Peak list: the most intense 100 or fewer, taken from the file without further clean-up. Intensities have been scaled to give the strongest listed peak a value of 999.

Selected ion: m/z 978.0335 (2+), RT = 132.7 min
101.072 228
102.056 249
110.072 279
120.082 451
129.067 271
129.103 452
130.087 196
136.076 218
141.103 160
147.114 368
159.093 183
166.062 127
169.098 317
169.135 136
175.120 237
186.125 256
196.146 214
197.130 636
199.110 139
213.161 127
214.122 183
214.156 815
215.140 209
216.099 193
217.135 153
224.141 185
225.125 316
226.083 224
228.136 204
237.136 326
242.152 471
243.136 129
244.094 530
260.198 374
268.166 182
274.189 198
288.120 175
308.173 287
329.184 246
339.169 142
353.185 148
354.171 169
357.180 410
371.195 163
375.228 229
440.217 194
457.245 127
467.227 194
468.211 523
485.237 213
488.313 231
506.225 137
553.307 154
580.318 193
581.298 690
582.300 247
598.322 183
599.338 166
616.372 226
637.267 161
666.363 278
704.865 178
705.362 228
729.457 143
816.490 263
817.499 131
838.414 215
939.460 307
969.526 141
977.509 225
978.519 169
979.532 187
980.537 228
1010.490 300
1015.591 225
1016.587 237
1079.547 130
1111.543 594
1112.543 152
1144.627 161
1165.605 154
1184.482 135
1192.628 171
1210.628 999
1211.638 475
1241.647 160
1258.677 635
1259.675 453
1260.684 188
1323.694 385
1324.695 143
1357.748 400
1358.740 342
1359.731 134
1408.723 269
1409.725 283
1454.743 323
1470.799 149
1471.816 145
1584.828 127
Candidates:
1) QIENLVNEAQSLQLDLK - 99%
Formula: C84H143N23O30
Calculated mass: 1954.0371 Da
Mass error: +7.8 ppm
Intensity explained: 45%
Backbone bonds with an ion: 14 of 16
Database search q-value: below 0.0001
Species: Candida albicans
Neutral mass: 1954.052 Da
Residues whose order the peaks leave open: Q1-I2, A9-Q10
Matched peaks: 101.072: a(1)+ | 102.056: immonium E | 129.103: y(1)-H2O+ | 130.087: y(1)-NH3+ | 147.114: y(1)+ | 214.156: a(2)+ | 224.141: b(2)-H2O+ | 225.125: b(2)-NH3+ | 242.152: b(2)+ | 260.198: y(2)+ | 329.184: int. QSL | 339.169: int. IEN-H2O | 353.185: b(3)-H2O+ | 354.171: b(3)-NH3+ | 357.180: int. IEN | 371.195: b(3)+ | 375.228: y(3)+ | 457.245: a(4)+ | 467.227: b(4)-H2O+ | 468.211: b(4)-NH3+ | 485.237: b(4)+ | 488.313: y(4)+ | 580.318: b(5)-H2O+ | 581.298: b(5)-NH3+ | 582.300: b(5)-NH3+ M+1 | 598.322: b(5)+ | 599.338: y(5)-NH3+ | 616.372: y(5)+ | 729.457: y(6)+ | 816.490: y(7)+ | 817.499: y(7)+ M+1 | 969.526: precursor-NH3++ | 1015.591: y(9)+ | 1016.587: y(9)+ M+1 | 1144.627: y(10)+ | 1241.647: y(11)-NH3+ | 1258.677: y(11)+ | 1259.675: y(11)+ M+1 | 1260.684: y(11)+ M+2 | 1357.748: y(12)+ | 1358.740: y(12)+ M+1

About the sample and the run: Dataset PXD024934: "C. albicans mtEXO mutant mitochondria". The sample under study is from Candida albicans. Recorded for this sample: material: isolated mitochondria; extract: FASP trypsin digest. Digest: trypsin. The measurements used LTQ Orbitrap Elite as the mass spectrometer and HCD for fragmentation.